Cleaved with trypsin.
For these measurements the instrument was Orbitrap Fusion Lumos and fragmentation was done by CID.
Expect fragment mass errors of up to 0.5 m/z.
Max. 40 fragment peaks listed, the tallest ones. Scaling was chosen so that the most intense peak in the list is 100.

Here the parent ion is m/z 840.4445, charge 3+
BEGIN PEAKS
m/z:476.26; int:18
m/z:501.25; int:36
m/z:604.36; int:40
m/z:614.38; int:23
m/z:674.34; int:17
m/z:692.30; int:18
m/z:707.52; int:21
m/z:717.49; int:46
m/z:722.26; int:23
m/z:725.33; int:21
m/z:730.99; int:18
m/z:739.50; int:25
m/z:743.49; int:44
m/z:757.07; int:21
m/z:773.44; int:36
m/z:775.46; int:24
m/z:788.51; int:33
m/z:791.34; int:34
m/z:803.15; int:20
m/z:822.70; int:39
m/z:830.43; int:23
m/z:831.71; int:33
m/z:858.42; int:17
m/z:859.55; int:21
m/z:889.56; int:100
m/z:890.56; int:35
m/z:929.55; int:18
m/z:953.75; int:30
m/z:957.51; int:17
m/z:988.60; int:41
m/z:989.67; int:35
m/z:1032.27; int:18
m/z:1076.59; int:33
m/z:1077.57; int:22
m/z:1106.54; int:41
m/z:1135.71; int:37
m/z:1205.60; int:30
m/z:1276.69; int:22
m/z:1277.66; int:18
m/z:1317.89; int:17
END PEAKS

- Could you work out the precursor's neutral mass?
  2518.312 Da. Working: subtract the proton mass 1.00728 from the m/z, then multiply by 3.

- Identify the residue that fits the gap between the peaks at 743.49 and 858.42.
  Observed difference: 114.93. Matching residue: aspartate (D). Residue mass: 115.03.

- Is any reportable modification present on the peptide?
  The answer is no.

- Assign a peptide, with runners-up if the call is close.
  IPVFSGHGLVVHAEFADEITPQR [0.99]

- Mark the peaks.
  * 501.25 = y4
* 614.38 = y5
* 743.49 = y6
* 858.42 = y7
* 929.55 = y8
* 1076.59 = y9
* 1205.60 = y10
* 1276.69 = y11
* 707.52 = y12^2
* 757.07 = y13^2
* 988.60 = y18^2
* 1032.27 = y19^2
* 803.15 = y22^3
* 1106.54 = b11
* 722.26 = b14^2
* 831.71 = b16^2
* 953.75 = b18^2
* 725.33 = y6-H2O
* 822.70 = b16-H2O^2
* 1077.57 = y9+i
* 1277.66 = y11+i

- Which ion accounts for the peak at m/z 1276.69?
  The peak at m/z 1276.69 is the ion y11, which here means the last 11 residues (AEFADEITPQR), charge 1+.

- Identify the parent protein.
  Aspartate-semialdehyde dehydrogenase (asd, U1EYL2), residues 246 to 268.